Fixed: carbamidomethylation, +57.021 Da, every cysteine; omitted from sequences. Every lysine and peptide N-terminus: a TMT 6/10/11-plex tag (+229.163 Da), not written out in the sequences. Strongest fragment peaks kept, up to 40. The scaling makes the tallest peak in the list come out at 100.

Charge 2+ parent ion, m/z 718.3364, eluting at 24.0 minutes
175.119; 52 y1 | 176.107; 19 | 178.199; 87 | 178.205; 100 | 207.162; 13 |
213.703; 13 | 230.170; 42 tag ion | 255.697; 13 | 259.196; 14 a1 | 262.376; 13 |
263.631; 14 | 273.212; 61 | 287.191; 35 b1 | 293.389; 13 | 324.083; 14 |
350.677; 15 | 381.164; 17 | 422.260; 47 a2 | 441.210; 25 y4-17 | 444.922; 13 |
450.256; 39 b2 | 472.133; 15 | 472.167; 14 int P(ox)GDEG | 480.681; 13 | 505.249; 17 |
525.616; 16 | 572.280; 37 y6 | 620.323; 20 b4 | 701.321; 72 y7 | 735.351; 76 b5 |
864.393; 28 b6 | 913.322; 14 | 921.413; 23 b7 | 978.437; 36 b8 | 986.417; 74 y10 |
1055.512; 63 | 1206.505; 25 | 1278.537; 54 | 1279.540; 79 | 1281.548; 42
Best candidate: GYP(ox)GDEGGPGER
Estimated confidence: 0.75
Other possibilities: another sequence or form, 0.25
Neutral mass: 1434.658 Da

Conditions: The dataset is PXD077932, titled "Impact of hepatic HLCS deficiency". The sample under study is from Mus musculus. The proteins were cleaved with trypsin. These are HCD spectra acquired on Orbitrap Fusion Lumos.